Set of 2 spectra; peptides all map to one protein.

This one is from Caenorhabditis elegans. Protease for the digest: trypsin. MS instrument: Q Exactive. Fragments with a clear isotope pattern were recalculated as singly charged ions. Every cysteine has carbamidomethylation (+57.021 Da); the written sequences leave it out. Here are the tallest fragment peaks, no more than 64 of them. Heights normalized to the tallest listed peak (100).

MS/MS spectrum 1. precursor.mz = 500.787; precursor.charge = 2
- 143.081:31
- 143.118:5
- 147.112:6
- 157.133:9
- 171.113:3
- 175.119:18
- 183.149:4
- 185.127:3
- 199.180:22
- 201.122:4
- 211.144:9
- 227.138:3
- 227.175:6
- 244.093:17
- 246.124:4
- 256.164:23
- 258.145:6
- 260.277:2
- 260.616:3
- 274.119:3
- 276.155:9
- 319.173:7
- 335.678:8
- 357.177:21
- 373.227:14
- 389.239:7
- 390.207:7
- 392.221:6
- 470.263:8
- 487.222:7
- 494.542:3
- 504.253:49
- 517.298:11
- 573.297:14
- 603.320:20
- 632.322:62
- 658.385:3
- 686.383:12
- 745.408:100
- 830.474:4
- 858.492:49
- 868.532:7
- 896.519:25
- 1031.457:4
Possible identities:
  AALLDQLEK (99%)
Peak identities: {"745.408": "y6", "632.322": "y5", "858.492": "y7", "143.081": "b2", "256.164": "b3", "199.180": "LL-CO internal", "357.177": "LDQ internal", "244.093": "DQ internal", "517.298": "y4", "157.133": "AL-CO internal", "276.155": "y2", "470.263": "LLDQ internal", "389.239": "y3", "258.145": "y2-H2O", "227.175": "LL internal", "147.112": "y1", "185.127": "AL internal"}

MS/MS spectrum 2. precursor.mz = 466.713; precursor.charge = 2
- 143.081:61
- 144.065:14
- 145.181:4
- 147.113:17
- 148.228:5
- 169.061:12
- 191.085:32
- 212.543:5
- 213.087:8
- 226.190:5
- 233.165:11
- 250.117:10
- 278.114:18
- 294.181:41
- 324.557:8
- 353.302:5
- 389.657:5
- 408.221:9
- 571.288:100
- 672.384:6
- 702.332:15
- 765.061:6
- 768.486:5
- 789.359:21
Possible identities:
  [Acetyl]-TSMYNFK (99%)
Peak identities: {"571.288": "y4", "294.181": "y2", "789.359": "y6", "278.114": "YN internal", "147.113": "y1", "702.332": "y5", "144.065": "b1", "250.117": "YN-CO internal", "408.221": "y3", "213.087": "b2-H2O"}

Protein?
Nucleolar GTP-binding protein 1 (nog-1, O44411).

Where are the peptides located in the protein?
TSMYNFK (2-8), AALLDQLEK (305-313).

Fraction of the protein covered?
2% coverage, from 16 of 681 residues.